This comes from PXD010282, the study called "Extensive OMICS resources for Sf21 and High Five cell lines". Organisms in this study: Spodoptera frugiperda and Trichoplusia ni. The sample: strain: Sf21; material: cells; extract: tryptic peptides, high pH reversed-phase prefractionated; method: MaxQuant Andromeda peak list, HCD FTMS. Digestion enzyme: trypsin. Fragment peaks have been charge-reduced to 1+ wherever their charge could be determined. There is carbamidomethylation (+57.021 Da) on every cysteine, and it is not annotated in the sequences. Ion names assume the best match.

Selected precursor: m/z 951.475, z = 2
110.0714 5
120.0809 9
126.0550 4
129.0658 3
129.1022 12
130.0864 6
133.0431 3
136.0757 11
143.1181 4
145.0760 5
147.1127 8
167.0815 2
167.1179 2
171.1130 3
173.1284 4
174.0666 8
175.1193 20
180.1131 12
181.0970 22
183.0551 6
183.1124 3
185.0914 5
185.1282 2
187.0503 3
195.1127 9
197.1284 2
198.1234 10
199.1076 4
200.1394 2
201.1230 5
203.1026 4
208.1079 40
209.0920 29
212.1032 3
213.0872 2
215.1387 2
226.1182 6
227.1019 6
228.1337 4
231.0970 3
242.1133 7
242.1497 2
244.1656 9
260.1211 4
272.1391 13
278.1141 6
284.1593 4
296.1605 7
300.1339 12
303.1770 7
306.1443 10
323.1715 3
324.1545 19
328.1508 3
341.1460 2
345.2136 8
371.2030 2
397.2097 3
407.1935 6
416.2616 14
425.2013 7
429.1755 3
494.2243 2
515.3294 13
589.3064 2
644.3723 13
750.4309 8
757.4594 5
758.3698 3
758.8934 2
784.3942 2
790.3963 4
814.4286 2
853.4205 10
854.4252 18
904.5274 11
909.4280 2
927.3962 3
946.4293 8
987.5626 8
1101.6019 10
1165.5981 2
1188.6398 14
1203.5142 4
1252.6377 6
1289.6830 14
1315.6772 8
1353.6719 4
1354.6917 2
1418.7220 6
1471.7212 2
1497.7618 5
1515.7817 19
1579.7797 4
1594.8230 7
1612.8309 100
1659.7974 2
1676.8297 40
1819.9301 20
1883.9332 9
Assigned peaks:
- 175.1193: y(1)+ +R
- 303.1770: y(2)+ +Q
- 416.2616: y(3)+ +L
- 515.3294: y(4)+ +V
- 644.3723: y(5)+ +E
- 757.4594: y(6)+ +I
- 904.5274: y(7)+ +F
- 1165.5981: y(9)+ +NM(ox)
- 1252.6377: y(10)+ +S
- 1353.6719: y(11)+ +T
- 1579.7797: y(13)+ +PE
- 790.3963: y(13)++
- 1676.8297: y(14)+ +P
- 226.1182: b(2)+ +QP
- 323.1715: b(3)+ +P
- 987.5626: y(8)-CH4SO+
- 1101.6019: y(9)-CH4SO+
- 1188.6398: y(10)-CH4SO+
- 1289.6830: y(11)-CH4SO+
- 1418.7220: y(12)-CH4SO+
- 1515.7817: y(13)-CH4SO+
- 1612.8309: y(14)-CH4SO+
- 1659.7974: y(14)-NH3+
- 208.1079: b(2)-H2O+
- 209.0920: b(2)-NH3+
- 306.1443: b(3)-NH3+
- 198.1234: a(2)+
- 324.1545: PPE internal
- 328.1508: PET internal
- 425.2013: PPET internal
- 120.0809: immonium F
Likeliest peptide: QPPPETSNM(ox)FIEVLQR, near certain
Modifications: oxidation on M9
Molecular formula: C83H132N22O27S
Calculated mass: 1900.9353 Da
Share of listed intensity explained: 54%
Backbone bonds with an ion: 12 of 15
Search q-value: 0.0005
Measured neutral mass: 1900.935 Da
Residues the ladder does not order: Q1-P2, P4-E5, N8-M9